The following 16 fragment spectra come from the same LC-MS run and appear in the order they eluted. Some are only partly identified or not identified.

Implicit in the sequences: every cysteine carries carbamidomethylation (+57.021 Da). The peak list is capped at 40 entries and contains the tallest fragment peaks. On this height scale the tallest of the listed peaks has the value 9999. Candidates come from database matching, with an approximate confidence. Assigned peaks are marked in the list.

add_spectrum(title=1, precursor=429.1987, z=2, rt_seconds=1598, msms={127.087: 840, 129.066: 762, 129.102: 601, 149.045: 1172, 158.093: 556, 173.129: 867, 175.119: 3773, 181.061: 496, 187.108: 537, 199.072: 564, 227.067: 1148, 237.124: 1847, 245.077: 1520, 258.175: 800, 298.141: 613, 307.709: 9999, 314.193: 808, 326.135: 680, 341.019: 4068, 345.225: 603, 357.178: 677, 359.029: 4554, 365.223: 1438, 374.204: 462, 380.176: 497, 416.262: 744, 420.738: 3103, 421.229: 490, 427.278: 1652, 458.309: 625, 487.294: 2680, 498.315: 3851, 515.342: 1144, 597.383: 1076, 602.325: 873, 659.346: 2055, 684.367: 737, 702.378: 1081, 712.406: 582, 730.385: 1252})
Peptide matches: unknown
Seems to contain ions of: GAAGDAAIGR (2+), giving b2+ 129.066, y1+ 175.119, y3+ 345.225, y4+ 416.262, y6+ 602.325, y7+ 659.346, y8+ 730.385

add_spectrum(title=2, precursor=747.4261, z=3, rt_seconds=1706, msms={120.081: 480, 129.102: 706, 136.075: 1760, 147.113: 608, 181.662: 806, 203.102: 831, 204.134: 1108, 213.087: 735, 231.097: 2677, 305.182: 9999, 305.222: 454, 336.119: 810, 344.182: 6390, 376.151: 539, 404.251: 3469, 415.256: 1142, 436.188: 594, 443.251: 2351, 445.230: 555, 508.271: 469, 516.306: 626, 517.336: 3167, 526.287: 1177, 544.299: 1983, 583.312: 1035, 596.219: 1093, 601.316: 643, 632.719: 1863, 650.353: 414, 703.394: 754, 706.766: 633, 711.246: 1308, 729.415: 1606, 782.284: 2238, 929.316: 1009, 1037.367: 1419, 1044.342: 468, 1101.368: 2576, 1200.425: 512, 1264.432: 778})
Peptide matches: no reliable match

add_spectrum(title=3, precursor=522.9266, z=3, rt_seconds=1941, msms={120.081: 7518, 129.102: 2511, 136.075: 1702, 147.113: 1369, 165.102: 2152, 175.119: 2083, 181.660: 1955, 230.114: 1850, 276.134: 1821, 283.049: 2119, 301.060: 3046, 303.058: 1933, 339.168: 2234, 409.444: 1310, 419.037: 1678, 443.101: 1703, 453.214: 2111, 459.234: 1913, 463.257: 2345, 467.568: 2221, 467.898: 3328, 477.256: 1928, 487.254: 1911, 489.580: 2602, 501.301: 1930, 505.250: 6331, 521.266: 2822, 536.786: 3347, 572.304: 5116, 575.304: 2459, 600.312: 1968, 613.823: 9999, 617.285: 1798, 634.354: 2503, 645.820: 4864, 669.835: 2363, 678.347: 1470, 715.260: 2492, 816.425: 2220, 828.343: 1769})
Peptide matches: none found

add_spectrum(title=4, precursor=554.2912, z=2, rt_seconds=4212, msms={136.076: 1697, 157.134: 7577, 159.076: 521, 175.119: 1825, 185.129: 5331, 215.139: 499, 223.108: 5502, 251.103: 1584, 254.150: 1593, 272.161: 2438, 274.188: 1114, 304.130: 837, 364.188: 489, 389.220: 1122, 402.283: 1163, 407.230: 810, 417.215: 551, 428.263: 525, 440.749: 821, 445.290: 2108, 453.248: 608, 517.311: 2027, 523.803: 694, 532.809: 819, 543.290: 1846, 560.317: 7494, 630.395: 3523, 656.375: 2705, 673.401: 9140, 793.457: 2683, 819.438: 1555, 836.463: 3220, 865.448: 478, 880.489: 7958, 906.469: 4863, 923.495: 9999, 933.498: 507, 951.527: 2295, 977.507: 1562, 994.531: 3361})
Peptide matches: no reliable match

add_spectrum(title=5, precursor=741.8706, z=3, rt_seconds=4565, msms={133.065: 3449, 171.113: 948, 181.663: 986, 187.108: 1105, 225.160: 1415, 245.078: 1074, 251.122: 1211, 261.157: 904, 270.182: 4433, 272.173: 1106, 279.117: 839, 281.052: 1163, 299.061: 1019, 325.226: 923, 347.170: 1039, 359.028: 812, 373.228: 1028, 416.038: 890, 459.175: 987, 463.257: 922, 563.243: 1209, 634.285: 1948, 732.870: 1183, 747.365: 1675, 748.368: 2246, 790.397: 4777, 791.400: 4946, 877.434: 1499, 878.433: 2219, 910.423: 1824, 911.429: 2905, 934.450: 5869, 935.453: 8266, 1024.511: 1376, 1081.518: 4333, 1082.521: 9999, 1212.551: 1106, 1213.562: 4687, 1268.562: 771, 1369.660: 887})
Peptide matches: not identified
Seems to contain ions of: IGVMFGSPETTTGGK (2+), giving b2+ 171.113, y3+ 261.157, b3+ 270.182, y8+ 790.397, y10+ 934.450, y11+ 1081.518, y12+ 1212.551

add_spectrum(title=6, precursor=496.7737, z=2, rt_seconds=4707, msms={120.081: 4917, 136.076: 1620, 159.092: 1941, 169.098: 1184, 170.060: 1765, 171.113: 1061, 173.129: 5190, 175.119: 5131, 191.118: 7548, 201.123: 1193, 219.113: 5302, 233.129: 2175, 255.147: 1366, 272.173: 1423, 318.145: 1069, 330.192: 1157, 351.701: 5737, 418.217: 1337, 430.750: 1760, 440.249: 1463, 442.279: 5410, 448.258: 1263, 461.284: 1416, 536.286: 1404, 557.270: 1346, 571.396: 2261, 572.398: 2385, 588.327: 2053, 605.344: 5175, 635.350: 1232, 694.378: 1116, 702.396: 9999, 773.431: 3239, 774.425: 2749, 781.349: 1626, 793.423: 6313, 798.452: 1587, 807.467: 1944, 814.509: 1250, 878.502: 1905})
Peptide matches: no reliable match

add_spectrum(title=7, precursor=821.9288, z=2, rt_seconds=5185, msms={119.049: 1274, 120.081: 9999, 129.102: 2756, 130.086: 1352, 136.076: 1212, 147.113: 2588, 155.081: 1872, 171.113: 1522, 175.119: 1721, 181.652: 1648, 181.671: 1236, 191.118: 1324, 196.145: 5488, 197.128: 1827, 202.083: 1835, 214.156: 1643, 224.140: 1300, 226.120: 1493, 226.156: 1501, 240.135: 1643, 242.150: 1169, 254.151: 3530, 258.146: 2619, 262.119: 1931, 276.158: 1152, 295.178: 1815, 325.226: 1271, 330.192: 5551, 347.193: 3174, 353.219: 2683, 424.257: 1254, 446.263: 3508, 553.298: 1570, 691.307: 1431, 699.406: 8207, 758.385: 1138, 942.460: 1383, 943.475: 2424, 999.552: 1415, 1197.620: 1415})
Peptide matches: no confident match

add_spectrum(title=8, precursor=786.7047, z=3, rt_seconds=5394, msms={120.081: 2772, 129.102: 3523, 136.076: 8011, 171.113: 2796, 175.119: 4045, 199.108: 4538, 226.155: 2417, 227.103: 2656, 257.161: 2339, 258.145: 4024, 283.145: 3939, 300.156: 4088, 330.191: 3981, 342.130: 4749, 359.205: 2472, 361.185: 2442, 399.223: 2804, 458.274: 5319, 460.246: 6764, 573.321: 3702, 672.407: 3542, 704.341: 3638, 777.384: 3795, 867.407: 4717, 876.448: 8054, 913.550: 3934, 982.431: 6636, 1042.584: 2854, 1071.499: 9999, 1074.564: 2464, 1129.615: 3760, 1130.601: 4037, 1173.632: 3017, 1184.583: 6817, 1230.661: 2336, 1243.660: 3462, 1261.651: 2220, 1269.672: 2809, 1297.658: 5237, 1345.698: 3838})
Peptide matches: unidentified
Seems to contain ions of: KAGEVEYVPSSEVDYMDVSPR (3+), giving y1+ 175.119, b3+ 257.161, y3+ 359.205, y4+ 458.274, y6+ 704.341, y7+ 867.407, b8+ 876.448, y8+ 982.431

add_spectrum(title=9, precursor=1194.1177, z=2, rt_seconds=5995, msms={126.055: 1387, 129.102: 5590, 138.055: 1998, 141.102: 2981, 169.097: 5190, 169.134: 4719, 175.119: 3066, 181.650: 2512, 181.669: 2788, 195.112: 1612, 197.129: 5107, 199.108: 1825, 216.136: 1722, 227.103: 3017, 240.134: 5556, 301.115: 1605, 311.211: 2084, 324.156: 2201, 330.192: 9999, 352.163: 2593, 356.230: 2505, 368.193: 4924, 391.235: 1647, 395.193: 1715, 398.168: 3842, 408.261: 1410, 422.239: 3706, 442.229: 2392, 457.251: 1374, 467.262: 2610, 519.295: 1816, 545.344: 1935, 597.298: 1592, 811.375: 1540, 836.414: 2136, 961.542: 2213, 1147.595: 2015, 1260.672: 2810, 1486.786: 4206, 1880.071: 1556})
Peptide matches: no reliable match

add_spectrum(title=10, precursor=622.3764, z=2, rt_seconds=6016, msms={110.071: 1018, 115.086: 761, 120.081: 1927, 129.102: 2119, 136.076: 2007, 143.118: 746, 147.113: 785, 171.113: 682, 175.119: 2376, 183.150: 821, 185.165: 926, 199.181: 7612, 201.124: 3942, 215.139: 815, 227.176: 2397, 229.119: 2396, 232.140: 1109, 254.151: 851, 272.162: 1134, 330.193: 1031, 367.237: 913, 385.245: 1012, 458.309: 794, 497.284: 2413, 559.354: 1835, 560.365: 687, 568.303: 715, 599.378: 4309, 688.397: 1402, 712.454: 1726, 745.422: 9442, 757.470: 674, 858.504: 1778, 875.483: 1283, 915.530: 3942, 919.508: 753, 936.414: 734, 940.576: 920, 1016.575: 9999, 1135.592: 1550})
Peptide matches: unassigned
Seems to contain ions of: LITGIGETLLGR (2+), giving y1+ 175.119, b2+ 227.176, y2+ 232.140, b4+ 385.245, y4+ 458.309, y5+ 559.354, y6+ 688.397, y7+ 745.422, y8+ 858.504, y9+ 915.530, y10+ 1016.575

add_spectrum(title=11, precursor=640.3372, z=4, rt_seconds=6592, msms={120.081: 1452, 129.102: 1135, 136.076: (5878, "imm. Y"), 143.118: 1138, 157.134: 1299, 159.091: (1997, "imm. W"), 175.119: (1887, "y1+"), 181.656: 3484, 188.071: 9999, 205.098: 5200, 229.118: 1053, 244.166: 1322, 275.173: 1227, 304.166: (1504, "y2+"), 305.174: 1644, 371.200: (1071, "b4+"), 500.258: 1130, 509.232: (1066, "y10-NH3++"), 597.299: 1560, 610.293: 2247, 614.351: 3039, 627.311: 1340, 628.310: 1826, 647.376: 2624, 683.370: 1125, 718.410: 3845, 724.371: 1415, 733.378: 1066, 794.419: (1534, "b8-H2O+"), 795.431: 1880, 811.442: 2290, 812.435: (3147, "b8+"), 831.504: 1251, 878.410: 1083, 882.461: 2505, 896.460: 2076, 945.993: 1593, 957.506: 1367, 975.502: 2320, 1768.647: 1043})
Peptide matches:
- GAIELAWALLTNSLAAGGYGLDPER, possible, 45%
- another sequence or form, possible, 55%

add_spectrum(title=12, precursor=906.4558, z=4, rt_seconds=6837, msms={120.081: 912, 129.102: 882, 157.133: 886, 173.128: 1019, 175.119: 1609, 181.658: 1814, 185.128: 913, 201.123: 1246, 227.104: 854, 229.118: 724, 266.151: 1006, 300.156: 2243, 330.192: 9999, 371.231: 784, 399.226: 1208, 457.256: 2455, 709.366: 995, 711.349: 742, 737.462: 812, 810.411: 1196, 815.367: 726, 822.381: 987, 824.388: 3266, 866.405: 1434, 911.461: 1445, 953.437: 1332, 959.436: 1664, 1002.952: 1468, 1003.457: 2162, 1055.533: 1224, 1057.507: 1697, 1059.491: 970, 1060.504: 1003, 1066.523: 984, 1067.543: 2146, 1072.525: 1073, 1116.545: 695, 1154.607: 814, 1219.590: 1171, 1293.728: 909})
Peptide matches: none found
Seems to contain ions of: LADVVSAIGKPELVIIGANDPEAMFLHTEECRK (4+), giving b2+ 185.128, b3+ 300.156, b4+ 399.226, y6+ 822.381, y7+ 959.436, y8+ 1072.525, y9+ 1219.590

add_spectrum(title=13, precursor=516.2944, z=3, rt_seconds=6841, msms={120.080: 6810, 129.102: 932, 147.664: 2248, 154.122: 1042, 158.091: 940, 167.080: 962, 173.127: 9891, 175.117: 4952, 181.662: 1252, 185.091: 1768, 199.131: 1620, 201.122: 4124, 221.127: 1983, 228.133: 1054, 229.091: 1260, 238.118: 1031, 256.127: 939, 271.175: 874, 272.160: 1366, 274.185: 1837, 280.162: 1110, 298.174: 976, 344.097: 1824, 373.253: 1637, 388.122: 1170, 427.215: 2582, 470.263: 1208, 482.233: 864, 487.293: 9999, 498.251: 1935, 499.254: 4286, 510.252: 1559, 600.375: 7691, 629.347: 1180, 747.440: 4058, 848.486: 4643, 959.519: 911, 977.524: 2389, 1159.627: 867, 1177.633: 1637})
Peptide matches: no reliable match

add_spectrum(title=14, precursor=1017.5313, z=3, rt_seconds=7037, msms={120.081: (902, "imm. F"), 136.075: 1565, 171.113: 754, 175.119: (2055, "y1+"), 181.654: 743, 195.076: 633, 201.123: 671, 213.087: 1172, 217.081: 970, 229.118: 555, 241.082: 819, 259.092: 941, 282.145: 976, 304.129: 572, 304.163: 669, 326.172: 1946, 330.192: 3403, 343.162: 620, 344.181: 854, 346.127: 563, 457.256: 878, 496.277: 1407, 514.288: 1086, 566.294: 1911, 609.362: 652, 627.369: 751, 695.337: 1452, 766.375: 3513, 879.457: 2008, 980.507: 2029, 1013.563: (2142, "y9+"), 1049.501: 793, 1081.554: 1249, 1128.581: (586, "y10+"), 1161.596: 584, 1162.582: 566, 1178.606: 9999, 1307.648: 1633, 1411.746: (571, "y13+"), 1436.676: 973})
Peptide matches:
- VVEEPPPSTVFLLCAPSVDPEDIAVTLR, possible, 60%
- another sequence or form, possible, 40%
Likely co-fragmented peptide: ETLLGISSFVSTYSEEEPTTLAEYVER (3+), giving y2+ 304.163, b3+ 344.181, b5+ 514.288, y4+ 566.294, b6+ 627.369, y5+ 695.337, y6+ 766.375, y7+ 879.457, y8+ 980.507, y9+ 1081.554, y10+ 1178.606, y11+ 1307.648

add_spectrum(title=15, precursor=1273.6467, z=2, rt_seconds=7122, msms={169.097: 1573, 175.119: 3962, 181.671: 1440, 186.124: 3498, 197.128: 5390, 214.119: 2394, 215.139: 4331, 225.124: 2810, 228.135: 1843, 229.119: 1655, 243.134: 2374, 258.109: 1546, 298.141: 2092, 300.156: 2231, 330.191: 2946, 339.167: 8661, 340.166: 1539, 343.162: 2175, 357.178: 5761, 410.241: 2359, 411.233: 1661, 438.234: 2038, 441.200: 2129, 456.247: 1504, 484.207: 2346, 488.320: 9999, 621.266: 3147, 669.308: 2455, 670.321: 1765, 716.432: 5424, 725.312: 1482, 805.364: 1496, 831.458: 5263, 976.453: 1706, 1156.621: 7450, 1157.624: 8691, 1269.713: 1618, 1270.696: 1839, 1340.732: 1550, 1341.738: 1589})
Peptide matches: not identified
Seems to contain ions of: ELNVEAEGIEIGPSPAEADHIASFALPIDDLDLTVR (3+), giving y1+ 175.119, b2+ 243.134, b3+ 357.178, b4+ 456.247, y4+ 488.320, y6+ 716.432, y7+ 831.458, y10+ 1156.621, y11+ 1269.713

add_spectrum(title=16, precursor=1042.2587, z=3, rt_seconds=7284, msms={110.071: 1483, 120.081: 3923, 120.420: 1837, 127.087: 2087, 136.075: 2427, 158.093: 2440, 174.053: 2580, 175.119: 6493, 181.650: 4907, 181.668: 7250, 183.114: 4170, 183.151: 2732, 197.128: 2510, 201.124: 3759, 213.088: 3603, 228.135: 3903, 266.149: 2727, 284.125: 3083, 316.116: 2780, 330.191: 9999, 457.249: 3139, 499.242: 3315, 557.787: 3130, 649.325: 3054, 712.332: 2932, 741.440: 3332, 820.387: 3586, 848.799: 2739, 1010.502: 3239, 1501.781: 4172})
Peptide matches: unassigned

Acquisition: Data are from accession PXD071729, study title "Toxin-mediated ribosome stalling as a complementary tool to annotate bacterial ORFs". Sample from Mycobacterium tuberculosis H37Rv. Protease: trypsin. Measurements were performed with Orbitrap Eclipse as the instrument.